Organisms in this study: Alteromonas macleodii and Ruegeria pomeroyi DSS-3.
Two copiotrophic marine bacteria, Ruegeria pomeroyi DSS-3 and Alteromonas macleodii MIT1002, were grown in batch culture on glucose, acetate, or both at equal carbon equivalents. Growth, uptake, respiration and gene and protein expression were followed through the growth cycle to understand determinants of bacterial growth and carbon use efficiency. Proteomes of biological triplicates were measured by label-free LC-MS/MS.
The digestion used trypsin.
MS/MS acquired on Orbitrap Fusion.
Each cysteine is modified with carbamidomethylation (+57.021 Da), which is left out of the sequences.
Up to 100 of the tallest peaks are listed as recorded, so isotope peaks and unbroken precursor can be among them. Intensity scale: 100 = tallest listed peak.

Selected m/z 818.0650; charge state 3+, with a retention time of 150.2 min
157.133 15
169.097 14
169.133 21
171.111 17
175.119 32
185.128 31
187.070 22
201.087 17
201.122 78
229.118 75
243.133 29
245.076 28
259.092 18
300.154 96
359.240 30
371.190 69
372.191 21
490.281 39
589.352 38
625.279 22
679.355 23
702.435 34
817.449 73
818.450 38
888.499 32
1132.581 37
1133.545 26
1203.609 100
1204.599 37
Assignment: VSTTDEGFADLLADEADLVMALR (90%)
Explained intensity: 75%
Bonds covered: 9 of 22
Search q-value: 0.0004
Protein match: OmpA domain protein (SPO0055, Q5LWK2)
Location: 139-161
Species: Ruegeria pomeroyi
Observed mass: 2451.173 Da
Order taken from the database: V1-S2, T3-L12, D14-E15, A16-D17, A21-L22
What each peak is:
  157.13 internal LA-CO
  169.10 b2-H2O+
  175.12 y1+
  185.13 internal LA
  187.07 internal EG
  201.09 internal EA
  201.12 internal DL-CO
  229.12 internal DL
  245.08 internal DE
  300.15 internal ADL
  359.24 y3+
  371.19 b4-H2O+
  372.19 b4-H2O+ M+1
  490.28 y4+
  589.35 y5+
  702.44 y6+
  888.50 y8+
  1132.58 y10+
  1133.55 y21++
  1203.61 y11+